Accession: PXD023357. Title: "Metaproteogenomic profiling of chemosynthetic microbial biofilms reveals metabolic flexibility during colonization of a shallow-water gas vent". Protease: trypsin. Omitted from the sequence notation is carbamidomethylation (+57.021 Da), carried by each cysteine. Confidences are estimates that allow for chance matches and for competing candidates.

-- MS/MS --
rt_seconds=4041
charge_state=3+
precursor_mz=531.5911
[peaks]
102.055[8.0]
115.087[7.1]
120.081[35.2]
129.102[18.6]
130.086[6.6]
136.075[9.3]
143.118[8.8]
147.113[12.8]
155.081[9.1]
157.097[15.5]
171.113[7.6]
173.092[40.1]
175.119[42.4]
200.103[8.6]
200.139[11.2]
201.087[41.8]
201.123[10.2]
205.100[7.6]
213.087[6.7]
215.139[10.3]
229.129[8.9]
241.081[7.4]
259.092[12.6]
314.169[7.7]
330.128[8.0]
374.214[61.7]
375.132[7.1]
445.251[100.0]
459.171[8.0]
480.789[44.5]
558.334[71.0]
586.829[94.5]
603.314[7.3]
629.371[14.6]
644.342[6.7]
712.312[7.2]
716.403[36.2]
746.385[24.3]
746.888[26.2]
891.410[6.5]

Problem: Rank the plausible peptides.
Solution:
1. AEEELGTM[+15.9949]SAIAGAAR (0.99)

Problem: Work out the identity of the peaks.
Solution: {"y1": 175.119, "y4": 374.214, "y5": 445.251, "y6": 558.334, "y7": 629.371, "y8": 716.403, "b2": 201.087, "b3": 330.128, "b4": 459.171, "y2-NH3": 229.129, "b7-H2O": 712.312, "a2": 173.092, "LG-CO internal": 143.118, "LG internal": 171.113, "AGA internal": 200.103, "EE-H2O internal": 241.081, "EE internal": 259.092, "imm(E)": 102.055}

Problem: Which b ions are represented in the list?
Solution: b2, b3 and b4.

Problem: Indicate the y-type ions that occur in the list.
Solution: y1, y4, y5, y6, y7 and y8.